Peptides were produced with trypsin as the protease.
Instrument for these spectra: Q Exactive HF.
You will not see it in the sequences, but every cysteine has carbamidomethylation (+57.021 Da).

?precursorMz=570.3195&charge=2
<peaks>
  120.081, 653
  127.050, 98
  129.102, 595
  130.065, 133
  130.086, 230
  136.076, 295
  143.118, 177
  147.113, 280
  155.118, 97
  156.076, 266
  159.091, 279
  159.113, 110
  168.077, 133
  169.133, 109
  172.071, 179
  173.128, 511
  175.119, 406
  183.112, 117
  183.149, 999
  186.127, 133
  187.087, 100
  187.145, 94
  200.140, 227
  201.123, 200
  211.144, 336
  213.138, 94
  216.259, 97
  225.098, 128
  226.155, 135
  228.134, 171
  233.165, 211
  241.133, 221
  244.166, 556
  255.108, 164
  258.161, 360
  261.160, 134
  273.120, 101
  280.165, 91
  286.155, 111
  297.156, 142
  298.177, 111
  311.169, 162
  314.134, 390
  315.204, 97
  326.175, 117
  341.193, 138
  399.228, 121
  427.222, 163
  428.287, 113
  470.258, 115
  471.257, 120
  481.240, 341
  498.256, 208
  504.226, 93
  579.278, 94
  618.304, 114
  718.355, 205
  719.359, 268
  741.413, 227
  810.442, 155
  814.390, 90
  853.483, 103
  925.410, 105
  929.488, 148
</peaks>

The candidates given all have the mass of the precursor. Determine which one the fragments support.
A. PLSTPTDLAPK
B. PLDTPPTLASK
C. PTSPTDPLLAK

Option A: PLSTPTDLAPK. Matched b and y ions stand at 9 for A, 5 for B and 1 for C.

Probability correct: 0.99
Peak identities:
147.11 y1
244.17 y2
315.20 y3
428.29 y4
741.41 y7
929.49 y9
211.14 b2
298.18 b3
399.23 b4
129.10 y1-H2O
130.09 y1-NH3
226.16 y2-H2O
280.17 b3-H2O
183.15 a2
314.13 int. PTD
427.22 int. PTDL
498.26 int. PTDLA